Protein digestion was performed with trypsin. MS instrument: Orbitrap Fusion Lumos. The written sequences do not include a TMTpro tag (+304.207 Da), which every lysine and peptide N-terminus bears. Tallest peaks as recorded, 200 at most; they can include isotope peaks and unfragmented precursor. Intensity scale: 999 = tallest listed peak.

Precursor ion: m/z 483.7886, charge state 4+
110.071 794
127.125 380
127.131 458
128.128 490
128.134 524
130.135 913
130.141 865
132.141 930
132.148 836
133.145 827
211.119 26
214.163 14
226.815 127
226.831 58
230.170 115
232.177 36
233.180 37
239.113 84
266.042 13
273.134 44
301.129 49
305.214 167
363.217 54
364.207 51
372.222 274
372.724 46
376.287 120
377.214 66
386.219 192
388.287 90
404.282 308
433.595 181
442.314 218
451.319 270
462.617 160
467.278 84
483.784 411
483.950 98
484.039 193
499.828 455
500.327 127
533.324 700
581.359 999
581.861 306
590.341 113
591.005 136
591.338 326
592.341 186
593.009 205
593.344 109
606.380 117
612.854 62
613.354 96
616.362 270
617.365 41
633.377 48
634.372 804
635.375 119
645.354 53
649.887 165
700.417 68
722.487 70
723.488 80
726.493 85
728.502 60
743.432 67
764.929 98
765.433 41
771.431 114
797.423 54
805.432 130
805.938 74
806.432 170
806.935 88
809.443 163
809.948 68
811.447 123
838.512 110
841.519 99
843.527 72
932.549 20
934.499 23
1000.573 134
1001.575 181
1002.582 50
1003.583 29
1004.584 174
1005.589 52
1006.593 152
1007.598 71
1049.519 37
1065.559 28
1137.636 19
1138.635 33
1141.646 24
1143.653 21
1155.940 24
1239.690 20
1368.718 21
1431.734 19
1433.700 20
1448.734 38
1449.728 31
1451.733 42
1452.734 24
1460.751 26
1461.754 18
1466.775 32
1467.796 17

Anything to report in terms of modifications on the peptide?
Yes, it is modified: deamidation on Q2.

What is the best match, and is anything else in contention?
VQ[+0.9840]THYDKK
Conf.: 99%
Not ruled out: n/a

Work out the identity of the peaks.
451.319 = y_1, 442.314 = y_2²⁺, 499.828 = y_3²⁺, 581.359 = y_4²⁺, 649.887 = y_5²⁺, 433.595 = y_5³⁺, 700.417 = y_6²⁺, 467.278 = y_6³⁺, 764.929 = y_7²⁺, 404.282 = b_1, 533.324 = b_2, 634.372 = b_3, 771.431 = b_4, 386.219 = b_4²⁺, 934.499 = b_5, 1049.519 = b_6, 616.362 = b_3-H2O, 377.214 = b_4-H2O²⁺, 376.287 = a_1, 606.380 = a_3, 743.432 = a_4, 211.119 = int. TH-CO, 239.113 = int. TH, 273.134 = int. HY-CO, 301.129 = int. HY, 110.071 = immonium H, 305.214 = intact tag, 127.125 = reporter ion, 127.131 = reporter ion, 128.128 = reporter ion, 128.134 = reporter ion, 130.135 = reporter ion, 130.141 = reporter ion, 132.141 = reporter ion, 132.148 = reporter ion, 133.145 = reporter ion, 500.327 = y_3²⁺ iso1, 581.861 = y_4²⁺ iso1, 617.365 = b_3-H2O iso1, 635.375 = b_3 iso1, 765.433 = y_7²⁺ iso1

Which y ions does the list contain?
y1, y2, y3, y4, y5, y6 and y7.